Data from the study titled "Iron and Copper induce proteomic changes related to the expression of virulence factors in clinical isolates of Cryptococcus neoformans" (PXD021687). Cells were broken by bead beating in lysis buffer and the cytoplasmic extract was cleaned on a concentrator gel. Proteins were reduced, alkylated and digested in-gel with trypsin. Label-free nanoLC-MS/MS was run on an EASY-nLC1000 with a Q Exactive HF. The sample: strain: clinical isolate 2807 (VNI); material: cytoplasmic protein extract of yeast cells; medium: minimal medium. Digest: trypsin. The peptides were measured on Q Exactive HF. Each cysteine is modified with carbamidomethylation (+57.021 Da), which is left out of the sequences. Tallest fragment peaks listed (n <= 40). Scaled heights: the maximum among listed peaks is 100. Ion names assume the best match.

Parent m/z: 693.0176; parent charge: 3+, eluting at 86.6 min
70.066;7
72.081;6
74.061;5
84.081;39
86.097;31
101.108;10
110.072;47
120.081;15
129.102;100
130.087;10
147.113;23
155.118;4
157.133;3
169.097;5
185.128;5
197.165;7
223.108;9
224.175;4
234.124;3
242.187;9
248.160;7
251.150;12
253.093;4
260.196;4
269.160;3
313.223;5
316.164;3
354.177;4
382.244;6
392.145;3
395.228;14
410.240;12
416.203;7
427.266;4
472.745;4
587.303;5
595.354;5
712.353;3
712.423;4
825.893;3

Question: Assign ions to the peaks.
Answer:
| m/z | ion |
|---|---|
| 147.113 | y1 |
| 74.061 | y1^2 |
| 248.160 | y2 |
| 395.228 | y3 |
| 416.203 | y7^2 |
| 472.745 | y8^2 |
| 825.893 | y14^2 |
| 242.187 | b2 |
| 313.223 | b3 |
| 427.266 | b4 |
| 595.354 | b6 |
| 129.102 | y1-H2O |
| 130.087 | y1-NH3 |
| 224.175 | b2-H2O |
| 410.240 | b4-NH3 |
| 101.108 | a1 |
| 157.133 | internal IA-CO |
| 169.097 | internal PA |
| 185.128 | internal IA |
| 251.150 | internal LH |
| 316.164 | internal PAF |
| 354.177 | internal ANPA |
| 392.145 | internal FED |
| 70.066 | imm(P) |
| 84.081 | imm(K-NH3) |
| 86.097 | imm(L/I) |
| 110.072 | imm(H) |
| 120.081 | imm(F) |

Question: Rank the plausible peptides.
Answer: KIANPAFFEDLHPSDFTK
How sure: confident
Other possibilities: none close

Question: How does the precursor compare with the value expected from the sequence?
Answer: The theoretical m/z is 693.0178, which gives an error of -0.3 ppm.

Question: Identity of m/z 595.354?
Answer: m/z 595.354 is due to b6, that is, the first 6 residues (KIANPA), charge 1+.